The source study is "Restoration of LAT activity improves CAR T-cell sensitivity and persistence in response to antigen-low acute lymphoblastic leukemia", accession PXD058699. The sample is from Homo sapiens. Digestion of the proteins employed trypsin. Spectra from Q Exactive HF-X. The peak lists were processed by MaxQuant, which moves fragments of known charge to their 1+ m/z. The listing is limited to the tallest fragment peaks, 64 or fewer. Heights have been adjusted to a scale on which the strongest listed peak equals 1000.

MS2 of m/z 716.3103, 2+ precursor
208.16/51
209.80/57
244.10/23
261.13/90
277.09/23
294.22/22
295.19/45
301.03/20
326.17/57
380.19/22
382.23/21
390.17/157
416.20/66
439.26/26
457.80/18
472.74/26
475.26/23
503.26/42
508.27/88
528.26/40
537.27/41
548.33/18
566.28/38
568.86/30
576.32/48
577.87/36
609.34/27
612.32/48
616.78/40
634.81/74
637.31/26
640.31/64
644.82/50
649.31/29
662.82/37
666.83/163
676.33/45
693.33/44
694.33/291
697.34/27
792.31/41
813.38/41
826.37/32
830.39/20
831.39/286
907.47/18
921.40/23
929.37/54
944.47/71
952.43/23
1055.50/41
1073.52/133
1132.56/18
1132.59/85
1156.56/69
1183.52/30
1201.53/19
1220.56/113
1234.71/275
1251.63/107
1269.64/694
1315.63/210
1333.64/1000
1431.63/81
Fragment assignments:
208.16: y2
261.13: b2
295.19: y3
326.17: b3-CH4SO
380.19: ELH internal
382.23: y4
390.17: b3
416.20: y9-H3PO4++
439.26: b4-CH4SO
472.74: y10-H3PO4++
475.26: a4
503.26: b4
508.27: y6-H3PO4
537.27: y11-H3PO4++
576.32: b5-CH4SO
612.32: a5
637.31: y7-H3PO4
640.31: b5
694.33: y8-H3PO4
697.34: b6
792.31: y8
826.37: b7
831.39: y9-H3PO4
929.37: y9
944.47: y10-H3PO4
952.43: b9-H3PO4
1073.52: y11-H3PO4
1183.52: b12-H3PO4
1220.56: y12-H3PO4
1431.63: prec
Suggested sequence: LM[+15.9949]ELHGEGS[+79.9663]SSGK[+4.0251]
Assignment confidence: strong, 90%
Other contenders: LM[+15.9949]ELHGEGSS[+79.9663]SGK[+4.0251] - very weak, 5%
Modified residues: oxidation on M2, phosphorylation on S9 and a SILAC label on K13 | Calculated monoisotopic mass: 1430.6051 Da | Matched intensity: 38% | Cleavages seen: 9 of 12 | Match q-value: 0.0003 | Taxon: Homo sapiens | Measured neutral mass: 1430.606 Da